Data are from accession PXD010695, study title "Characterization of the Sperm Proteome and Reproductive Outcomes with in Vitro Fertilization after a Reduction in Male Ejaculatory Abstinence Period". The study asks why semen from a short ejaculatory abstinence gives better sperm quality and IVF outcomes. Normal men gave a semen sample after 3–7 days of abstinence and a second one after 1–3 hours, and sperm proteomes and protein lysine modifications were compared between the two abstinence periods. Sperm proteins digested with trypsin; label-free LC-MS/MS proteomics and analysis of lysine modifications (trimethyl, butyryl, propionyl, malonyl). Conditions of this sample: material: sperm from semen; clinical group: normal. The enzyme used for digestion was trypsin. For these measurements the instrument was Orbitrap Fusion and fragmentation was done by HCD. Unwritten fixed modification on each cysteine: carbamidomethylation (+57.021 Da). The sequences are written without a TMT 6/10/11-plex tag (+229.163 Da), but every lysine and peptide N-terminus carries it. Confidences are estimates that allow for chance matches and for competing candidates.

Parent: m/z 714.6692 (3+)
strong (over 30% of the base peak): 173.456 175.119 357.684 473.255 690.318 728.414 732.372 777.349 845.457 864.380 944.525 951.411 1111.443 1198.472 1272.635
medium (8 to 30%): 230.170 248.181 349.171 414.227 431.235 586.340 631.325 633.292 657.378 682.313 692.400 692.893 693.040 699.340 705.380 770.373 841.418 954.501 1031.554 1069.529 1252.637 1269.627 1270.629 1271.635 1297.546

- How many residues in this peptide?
  The peptide is 18 residues long.

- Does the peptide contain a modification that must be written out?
  The answer is no.

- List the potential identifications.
  ASNETLVSCSSSGSDQQR (prob. 99%)

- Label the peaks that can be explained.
  175.12 = y1, 431.24 = y3, 633.29 = y5, 690.32 = y6, 777.35 = y7, 864.38 = y8, 951.41 = y9, 1111.44 = y10, 1198.47 = y11, 1297.55 = y12, 631.33 = b4, 732.37 = b5, 845.46 = b6, 944.53 = b7, 1031.55 = b8, 230.17 = whole tag

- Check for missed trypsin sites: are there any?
  Count: 0.

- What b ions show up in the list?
  b4, b5, b6, b7 and b8.